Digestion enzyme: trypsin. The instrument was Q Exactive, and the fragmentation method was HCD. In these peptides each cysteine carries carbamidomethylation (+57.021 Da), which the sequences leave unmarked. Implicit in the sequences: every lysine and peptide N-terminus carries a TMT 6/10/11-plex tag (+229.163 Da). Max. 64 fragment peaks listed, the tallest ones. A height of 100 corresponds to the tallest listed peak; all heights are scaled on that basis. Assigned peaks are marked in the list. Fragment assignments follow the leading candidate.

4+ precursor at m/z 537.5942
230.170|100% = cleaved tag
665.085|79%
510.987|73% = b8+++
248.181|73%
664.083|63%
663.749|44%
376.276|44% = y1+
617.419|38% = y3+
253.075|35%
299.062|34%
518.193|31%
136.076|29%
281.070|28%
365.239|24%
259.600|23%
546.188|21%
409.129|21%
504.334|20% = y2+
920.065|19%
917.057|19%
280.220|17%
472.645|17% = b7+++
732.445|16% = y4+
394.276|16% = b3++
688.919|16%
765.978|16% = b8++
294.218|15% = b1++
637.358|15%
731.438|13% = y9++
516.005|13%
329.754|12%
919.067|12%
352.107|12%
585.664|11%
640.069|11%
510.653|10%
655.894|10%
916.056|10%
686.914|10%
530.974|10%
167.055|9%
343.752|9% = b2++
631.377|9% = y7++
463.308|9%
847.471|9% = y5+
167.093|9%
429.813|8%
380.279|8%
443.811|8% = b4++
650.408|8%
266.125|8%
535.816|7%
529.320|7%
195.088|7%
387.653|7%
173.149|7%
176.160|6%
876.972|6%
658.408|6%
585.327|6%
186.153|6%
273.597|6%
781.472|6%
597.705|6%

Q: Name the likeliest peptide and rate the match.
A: KVTVGKDDIQK - 99%

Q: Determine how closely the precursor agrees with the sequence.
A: -0.9 ppm, based on a calculated m/z of 537.5947.

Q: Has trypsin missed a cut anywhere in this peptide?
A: The count is 2, after K1 and K6.

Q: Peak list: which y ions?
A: y1, y2, y3, y4, y5, y7 and y9.

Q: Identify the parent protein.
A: Myosin-11 (MYH11, P35749), residues 68 to 78.